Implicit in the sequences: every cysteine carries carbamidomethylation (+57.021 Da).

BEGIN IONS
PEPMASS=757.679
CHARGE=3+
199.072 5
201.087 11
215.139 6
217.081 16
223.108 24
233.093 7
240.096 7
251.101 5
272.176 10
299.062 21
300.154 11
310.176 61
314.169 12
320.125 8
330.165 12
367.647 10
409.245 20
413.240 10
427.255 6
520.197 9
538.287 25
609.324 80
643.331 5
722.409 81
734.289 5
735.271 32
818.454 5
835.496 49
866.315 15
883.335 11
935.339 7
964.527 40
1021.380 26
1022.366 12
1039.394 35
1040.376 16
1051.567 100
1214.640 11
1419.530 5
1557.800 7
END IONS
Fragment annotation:
310.176,y2+
409.245,y3+
538.287,y4+
609.324,y5+
722.409,y6+
835.496,y7+
964.527,y8+
1051.567,y9+
1214.640,y10+
883.335,b7+
240.096,b2-NH3+
734.289,b6-H2O+
735.271,b6-NH3+
367.647,b6-H2O++
866.315,b7-NH3+
1039.394,b9-H2O+
1040.376,b9-NH3+
520.197,b9-H2O++
199.072,int(SE-H2O)
201.087,int(AE)
217.081,int(SE)
223.108,int(SY-CO)
233.093,int(SY-H2O)
251.101,int(SY)
300.154,int(AEV)
314.169,int(LAE)
330.165,int(SEL)
413.240,int(LAEV)
427.255,int(ELLA)
Best hit: QQQHDDMSSYSELLAEVYK (0.99)
Modifications: none
Elemental formula: C97H147N25O36S
Theoretical neutral mass: 2270.0161 Da
From protein: Uncharacterized protein (NVIE_010770, A0A060HF91)
Taxon: Nitrososphaera viennensis
Order not fixed by the main ion series: Q1-M7, Y18-K19

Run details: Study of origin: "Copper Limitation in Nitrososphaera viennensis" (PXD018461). organism=Nitrososphaera viennensis EN76. The sample: strain: EN76; material: cells; treatment: copper limitation (TETA chelator); time: 13 days; extract: TRIzol protein extract. Enzymatic digestion was performed using trypsin. Measurements were performed with Q Exactive Plus as the instrument. Processing: isotope clusters collapsed and converted to charge 1; other peaks left as measured.